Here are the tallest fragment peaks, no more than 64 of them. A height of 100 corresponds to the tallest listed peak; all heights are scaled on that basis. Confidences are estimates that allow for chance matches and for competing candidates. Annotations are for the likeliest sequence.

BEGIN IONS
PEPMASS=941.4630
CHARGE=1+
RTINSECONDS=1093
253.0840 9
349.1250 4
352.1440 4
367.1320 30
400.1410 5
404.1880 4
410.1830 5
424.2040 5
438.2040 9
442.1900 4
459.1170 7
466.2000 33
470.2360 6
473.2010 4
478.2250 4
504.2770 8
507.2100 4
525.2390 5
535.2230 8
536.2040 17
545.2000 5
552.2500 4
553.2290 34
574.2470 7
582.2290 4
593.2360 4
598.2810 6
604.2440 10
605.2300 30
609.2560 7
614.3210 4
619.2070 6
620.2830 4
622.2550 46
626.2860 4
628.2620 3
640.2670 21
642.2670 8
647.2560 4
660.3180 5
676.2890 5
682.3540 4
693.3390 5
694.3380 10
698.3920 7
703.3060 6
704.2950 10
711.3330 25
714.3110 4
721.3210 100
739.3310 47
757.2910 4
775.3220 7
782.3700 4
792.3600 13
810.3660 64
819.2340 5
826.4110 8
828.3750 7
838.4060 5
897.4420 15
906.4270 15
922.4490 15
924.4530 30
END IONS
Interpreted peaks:
367.1320  b_3 +DHN
466.2000  b_4 +V
553.2290  b_5 +S
640.2670  b_6 +S
739.3310  b_7 +V
810.3660  b_8 +A
535.2230  b_5-18
536.2040  b_5-17
622.2550  b_6-18
721.3210  b_7-18
792.3600  b_8-18
438.2040  a_4
525.2390  a_5
711.3330  a_7
782.3700  a_8
Top hit: DHNVSSVAI, probability 0.99
Elemental formula: C39H64N12O15
From protein: Platelet-activating factor acetylhydrolase IB subunit beta (PAFAH1B1, P43034)
Organism: Homo sapiens
Neutral mass: 940.456 Da
Residues the ladder does not order: D1-N3

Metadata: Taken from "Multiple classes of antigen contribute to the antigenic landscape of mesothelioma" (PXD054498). Taxonomy: Homo sapiens. Sample details: material: pleural effusion cells; clinical group: epithelioid malignant pleural mesothelioma; extract: HLA class I peptides (W6/32 immunoprecipitation). The spectra come from peptides that were not subjected to protease digestion. Acquisition was done on Bruker Daltonics timsTOF series.